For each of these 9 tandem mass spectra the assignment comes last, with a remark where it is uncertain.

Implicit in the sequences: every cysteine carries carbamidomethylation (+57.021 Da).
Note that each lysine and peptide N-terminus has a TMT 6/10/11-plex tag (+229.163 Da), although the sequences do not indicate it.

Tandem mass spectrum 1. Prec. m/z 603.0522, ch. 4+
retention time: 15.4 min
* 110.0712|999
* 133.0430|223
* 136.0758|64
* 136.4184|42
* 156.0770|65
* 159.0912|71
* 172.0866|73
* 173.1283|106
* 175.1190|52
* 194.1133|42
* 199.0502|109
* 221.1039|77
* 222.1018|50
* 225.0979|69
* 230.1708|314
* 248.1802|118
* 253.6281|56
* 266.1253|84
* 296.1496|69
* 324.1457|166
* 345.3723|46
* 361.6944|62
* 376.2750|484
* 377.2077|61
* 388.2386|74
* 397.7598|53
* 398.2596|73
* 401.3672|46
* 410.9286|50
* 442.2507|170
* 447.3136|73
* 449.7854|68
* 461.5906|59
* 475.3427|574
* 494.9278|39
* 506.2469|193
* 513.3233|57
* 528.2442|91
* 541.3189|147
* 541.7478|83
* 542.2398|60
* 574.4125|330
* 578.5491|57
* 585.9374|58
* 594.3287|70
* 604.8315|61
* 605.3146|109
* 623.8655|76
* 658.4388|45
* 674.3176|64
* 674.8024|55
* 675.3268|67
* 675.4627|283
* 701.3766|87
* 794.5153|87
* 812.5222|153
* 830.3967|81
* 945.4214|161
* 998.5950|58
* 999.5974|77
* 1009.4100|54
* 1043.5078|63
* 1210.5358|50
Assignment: M[+15.9949]EVCEN[+0.9840]HQHWHTVVK
Estimated confidence: 80%
Alternatives: M[+15.9949]EVCENHQ[+0.9840]HWHTVVK (5%)
Annotated peaks for the leading candidate:
imm H: 110.0712
imm C(cam): 133.0430
imm W: 159.0912
tag ion: 230.1708
int HQ: 266.1253
int HW-CO: 296.1496
int HW: 324.1457
y1: 376.2750
b1: 377.2077
y5-H2O++: 397.7598
b2-CH4SO: 442.2507
y2: 475.3427
b2: 506.2469
b3-CH4SO: 541.3189
y3: 574.4125
b3: 605.3146
y4-NH3: 658.4388
y4: 675.4627
y5-H2O: 794.5153
y5: 812.5222
b6-CH4SO: 945.4214
y6: 998.5950
b6: 1009.4100
b8-CH4SO: 1210.5358

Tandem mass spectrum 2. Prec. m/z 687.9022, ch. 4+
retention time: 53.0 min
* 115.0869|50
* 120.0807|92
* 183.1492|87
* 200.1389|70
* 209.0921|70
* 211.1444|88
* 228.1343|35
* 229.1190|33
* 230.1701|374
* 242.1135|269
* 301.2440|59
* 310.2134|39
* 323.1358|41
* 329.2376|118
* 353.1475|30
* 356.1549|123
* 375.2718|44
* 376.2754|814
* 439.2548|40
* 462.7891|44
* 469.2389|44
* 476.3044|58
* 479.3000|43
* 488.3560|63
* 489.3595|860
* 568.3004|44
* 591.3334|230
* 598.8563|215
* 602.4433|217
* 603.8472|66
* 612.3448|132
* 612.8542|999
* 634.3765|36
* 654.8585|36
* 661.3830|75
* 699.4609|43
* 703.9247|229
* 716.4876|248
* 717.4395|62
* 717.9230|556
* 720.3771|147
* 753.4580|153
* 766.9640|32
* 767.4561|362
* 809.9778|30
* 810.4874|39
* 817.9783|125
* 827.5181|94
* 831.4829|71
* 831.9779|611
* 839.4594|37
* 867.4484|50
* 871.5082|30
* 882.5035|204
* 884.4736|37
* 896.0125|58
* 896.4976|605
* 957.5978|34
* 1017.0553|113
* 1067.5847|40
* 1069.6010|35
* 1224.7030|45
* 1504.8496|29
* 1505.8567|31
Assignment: VFDEFKPLVEEP[+15.9949]QNLIK
Estimated confidence: 75%
Annotated peaks:
imm F: 120.0807
int PL-CO: 183.1492
int NL-CO: 200.1389
int PL: 211.1444
int NL: 228.1343
int VE: 229.1190
tag ion: 230.1701
int P[+15.9949]Q: 242.1135
a1: 301.2440
int PLV: 310.2134
b1: 329.2376
int P[+15.9949]QN: 356.1549
y1: 376.2754
int PLVE: 439.2548
int P[+15.9949]QNL: 469.2389
b2: 476.3044
y6++: 479.3000
y2: 489.3595
int PLVEE: 568.3004
b3: 591.3334
y3: 602.4433
b6-H2O++: 603.8472
b6++: 612.8542
int EFK: 634.3765
b7++: 661.3830
y4-NH3: 699.4609
y4: 716.4876
b8++: 717.9230
b4: 720.3771
b9++: 767.4561
y5-NH3: 827.5181
b10++: 831.9779
b5: 867.4484
b11++: 896.4976
y6: 957.5978
b13++: 1017.0553
y7-NH3: 1069.6010
b6: 1224.7030

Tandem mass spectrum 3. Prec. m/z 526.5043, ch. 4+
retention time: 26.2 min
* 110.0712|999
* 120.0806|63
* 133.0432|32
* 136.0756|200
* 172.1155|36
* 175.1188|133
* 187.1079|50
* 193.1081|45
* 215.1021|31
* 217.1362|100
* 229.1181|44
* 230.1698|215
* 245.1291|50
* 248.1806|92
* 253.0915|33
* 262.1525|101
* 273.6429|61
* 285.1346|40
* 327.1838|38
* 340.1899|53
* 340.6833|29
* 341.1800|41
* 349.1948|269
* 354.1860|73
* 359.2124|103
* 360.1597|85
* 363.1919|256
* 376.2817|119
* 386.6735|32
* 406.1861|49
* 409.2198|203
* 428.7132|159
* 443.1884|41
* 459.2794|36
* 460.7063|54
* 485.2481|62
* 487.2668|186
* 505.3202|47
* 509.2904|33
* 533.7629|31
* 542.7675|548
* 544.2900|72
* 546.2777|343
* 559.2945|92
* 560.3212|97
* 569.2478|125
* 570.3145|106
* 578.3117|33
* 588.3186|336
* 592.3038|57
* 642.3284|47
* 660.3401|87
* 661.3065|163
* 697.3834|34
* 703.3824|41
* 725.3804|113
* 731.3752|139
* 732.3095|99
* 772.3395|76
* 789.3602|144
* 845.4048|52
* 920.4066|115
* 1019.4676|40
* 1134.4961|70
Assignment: Q[+0.9840]QTHMLDVMQDHFSR
Estimated confidence: 95%
Annotated peaks:
imm H: 110.0712
imm F: 120.0806
y1: 175.1188
int DV-CO: 187.1079
int DV: 215.1021
int LD: 229.1181
tag ion: 230.1698
int DH: 253.0915
y2: 262.1525
y4++: 273.6429
int HF: 285.1346
b4-H2O++: 354.1860
b1: 359.2124
int MLD: 360.1597
b4++: 363.1919
y6-NH3++: 386.6735
y3: 409.2198
b5++: 428.7132
a2: 459.2794
y7++: 460.7063
b6++: 485.2481
b2: 487.2668
b7-H2O++: 533.7629
b7++: 542.7675
y4: 546.2777
a3: 560.3212
b3-H2O: 570.3145
b3: 588.3186
b8++: 592.3038
y5: 661.3065
a4: 697.3834
b4: 725.3804
y6-NH3: 772.3395
y6: 789.3602
y7: 920.4066
y8: 1019.4676
y9: 1134.4961

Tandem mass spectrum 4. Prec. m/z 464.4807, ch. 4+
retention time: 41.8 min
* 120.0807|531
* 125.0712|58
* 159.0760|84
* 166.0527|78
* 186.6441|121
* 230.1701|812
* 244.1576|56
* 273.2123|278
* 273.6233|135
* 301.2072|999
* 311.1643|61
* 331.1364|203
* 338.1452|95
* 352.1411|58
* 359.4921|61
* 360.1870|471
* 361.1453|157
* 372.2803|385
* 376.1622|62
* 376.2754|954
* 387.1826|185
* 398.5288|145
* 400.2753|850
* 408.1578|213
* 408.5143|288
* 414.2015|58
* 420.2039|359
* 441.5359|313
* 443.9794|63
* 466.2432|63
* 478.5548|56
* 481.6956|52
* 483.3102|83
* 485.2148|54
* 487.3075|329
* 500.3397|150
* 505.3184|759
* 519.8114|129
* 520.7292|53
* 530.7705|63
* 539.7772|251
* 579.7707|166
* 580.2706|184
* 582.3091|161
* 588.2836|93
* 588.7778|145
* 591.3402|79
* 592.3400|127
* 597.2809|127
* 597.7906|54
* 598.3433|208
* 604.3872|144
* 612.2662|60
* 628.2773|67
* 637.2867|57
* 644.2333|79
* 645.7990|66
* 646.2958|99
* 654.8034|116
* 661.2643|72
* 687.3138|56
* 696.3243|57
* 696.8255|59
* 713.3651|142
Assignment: no confident match

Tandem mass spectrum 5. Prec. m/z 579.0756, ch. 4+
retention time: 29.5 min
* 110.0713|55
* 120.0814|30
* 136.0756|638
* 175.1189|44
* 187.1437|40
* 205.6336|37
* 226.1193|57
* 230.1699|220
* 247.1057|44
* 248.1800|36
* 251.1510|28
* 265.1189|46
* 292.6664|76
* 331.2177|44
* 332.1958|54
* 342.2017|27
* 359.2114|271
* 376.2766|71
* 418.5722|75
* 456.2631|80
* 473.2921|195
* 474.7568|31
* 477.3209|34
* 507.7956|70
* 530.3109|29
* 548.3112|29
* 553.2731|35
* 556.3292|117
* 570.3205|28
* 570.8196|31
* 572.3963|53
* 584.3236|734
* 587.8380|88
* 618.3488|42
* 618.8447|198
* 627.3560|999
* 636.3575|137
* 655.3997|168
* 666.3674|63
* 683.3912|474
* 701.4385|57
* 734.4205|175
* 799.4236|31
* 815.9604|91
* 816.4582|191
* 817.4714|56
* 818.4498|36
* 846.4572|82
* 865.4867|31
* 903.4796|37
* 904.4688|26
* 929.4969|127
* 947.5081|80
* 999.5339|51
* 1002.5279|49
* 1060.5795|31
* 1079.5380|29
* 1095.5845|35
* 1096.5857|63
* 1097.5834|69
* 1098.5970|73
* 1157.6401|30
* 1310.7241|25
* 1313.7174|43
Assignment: unknown

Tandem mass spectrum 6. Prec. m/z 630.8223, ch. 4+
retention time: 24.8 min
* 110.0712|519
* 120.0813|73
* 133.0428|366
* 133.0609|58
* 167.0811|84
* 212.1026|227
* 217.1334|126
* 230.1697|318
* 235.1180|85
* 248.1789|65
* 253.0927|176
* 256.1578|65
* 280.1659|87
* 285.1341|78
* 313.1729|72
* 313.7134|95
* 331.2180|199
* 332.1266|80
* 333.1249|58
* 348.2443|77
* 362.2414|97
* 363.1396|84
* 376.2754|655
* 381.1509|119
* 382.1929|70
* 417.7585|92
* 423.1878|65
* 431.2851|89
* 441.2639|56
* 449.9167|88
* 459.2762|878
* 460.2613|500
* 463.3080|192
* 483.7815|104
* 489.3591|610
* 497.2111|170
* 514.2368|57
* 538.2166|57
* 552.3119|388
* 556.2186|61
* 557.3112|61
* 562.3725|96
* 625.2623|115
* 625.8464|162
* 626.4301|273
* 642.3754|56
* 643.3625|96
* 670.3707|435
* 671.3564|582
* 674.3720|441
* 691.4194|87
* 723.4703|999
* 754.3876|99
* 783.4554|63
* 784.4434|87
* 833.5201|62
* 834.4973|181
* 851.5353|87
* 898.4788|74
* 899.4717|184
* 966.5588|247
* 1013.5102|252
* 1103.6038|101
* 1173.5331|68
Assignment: TQPN[+0.9840]LDNCPFHDQPHLK
Estimated confidence: 50%
Alternatives: TQPNLDN[+0.9840]CPFHDQPHLK (30%); TQ[+0.9840]PNLDNCPFHDQPHLK (15%)
Annotated peaks for the leading candidate:
imm H: 110.0712
imm F: 120.0813
imm C(cam): 133.0428
tag ion: 230.1697
int PH: 235.1180
int HD: 253.0927
int FH: 285.1341
y3++: 313.7134
b1: 331.2180
y4++: 362.2414
y1: 376.2754
int HDQ: 381.1509
y5-NH3++: 417.7585
a2: 431.2851
b2-H2O: 441.2639
y9+++: 449.9167
b2: 459.2762
y6++: 483.7815
y2: 489.3591
int PFHD: 497.2111
y7++: 552.3119
y8++: 625.8464
a4: 643.3625
b4: 671.3564
y9++: 674.3720
y4: 723.4703
y10++: 754.3876
b5: 784.4434
y5-NH3: 834.4973
y5: 851.5353
b6: 899.4717
y6: 966.5588
b7: 1013.5102
b8: 1173.5331

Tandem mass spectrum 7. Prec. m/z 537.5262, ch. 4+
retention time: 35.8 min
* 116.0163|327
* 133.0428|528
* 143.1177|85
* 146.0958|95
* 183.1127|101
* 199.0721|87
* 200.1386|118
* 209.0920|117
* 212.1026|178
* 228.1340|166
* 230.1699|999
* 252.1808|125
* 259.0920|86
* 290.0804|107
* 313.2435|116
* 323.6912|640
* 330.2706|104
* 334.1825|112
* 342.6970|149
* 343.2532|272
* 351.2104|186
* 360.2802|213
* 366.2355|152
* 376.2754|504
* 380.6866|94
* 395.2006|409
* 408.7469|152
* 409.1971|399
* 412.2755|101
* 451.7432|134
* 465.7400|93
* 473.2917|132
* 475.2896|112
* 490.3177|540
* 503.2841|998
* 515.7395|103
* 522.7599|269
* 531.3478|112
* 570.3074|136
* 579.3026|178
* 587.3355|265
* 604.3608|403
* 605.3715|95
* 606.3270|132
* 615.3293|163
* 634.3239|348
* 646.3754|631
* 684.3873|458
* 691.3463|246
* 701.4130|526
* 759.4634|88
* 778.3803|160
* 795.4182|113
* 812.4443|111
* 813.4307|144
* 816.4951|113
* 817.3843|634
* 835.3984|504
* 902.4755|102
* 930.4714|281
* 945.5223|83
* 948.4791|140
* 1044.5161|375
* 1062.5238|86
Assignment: no reliable match

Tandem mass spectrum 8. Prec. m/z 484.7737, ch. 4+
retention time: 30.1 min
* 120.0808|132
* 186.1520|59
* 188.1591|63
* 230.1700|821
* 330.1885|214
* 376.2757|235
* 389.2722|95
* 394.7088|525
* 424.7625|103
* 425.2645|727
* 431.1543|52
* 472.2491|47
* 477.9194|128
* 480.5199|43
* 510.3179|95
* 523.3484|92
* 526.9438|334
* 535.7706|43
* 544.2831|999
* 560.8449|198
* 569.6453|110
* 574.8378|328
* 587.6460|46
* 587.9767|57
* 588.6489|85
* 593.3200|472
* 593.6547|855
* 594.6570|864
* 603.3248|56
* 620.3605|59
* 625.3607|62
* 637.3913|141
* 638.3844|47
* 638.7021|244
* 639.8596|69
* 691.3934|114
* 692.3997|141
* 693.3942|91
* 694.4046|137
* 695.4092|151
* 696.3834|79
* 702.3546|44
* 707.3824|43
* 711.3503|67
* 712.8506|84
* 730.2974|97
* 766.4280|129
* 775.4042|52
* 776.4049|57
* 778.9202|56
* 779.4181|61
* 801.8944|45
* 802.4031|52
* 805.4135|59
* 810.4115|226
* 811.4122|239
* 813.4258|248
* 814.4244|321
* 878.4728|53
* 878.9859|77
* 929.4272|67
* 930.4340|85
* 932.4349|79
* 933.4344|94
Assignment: FKDLGEENFK plus a sodium ion in place of a proton (+21.982 Da), site not determined
Estimated confidence: 90%
Annotated peaks:
imm F: 120.0808
tag ion: 230.1700
y1: 376.2757
y4++: 394.7088
b3++: 425.2645
p-NH3++++: 480.5199
b5++: 510.3179
y2: 523.3484
y7-NH3++: 535.7706
y7++: 544.2831
b6++: 574.8378
y3-NH3: 620.3605
y3: 637.3913

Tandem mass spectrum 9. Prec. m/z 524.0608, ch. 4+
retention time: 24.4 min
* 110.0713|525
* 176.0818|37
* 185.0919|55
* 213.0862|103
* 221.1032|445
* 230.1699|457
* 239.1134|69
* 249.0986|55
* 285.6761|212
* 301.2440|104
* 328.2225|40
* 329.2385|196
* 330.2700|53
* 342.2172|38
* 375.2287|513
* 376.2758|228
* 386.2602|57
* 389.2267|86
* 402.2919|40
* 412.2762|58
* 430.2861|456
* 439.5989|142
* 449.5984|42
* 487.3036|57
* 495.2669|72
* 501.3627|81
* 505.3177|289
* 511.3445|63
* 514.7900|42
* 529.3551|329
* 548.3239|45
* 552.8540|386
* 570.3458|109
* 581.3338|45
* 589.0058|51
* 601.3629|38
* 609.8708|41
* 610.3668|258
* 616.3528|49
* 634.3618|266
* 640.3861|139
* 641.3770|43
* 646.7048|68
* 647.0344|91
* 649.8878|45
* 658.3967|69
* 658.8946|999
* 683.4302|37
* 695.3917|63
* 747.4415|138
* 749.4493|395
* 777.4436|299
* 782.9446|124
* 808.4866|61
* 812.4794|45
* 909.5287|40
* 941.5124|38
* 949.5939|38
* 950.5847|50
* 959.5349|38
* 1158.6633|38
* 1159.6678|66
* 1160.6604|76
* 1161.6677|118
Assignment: VTVE[-18.0106]HPDKLEEK
Estimated confidence: 90%
Annotated peaks:
imm H: 110.0713
int PD-CO: 185.0919
int PD: 213.0862
int E[-18.0106]H-CO: 221.1032
tag ion: 230.1699
int E[-18.0106]H: 249.0986
a1: 301.2440
b1: 329.2385
y1: 376.2758
b5++: 389.2267
a2: 402.2919
b2-H2O: 412.2762
b2: 430.2861
y7+++: 439.5989
b8+++: 449.5984
b7++: 495.2669
a3: 501.3627
y2: 505.3177
b3-H2O: 511.3445
b3: 529.3551
y5++: 552.8540
int PDK: 570.3458
y11+++: 589.0058
y6-H2O++: 601.3629
y6++: 610.3668
y3-H2O: 616.3528
y3: 634.3618
b4: 640.3861
y7-H2O++: 649.8878
y7++: 658.8946
int PDKL: 683.4302
y4: 747.4415
a5: 749.4493
b5: 777.4436
y9++: 782.9446
int PDKLEE: 941.5124

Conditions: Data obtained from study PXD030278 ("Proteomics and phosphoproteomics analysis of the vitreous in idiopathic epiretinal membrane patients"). Species sampled: Homo sapiens. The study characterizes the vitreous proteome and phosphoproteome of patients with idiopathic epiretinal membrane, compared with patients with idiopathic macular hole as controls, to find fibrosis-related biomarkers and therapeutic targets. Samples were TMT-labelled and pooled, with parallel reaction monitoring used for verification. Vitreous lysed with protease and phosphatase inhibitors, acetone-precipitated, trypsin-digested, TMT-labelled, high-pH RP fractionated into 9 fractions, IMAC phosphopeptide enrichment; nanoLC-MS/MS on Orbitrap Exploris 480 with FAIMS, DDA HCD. Experimental condition: material: vitreous humor. The digestion used trypsin. Which instrument and fragmentation? Orbitrap Exploris 480 and HCD.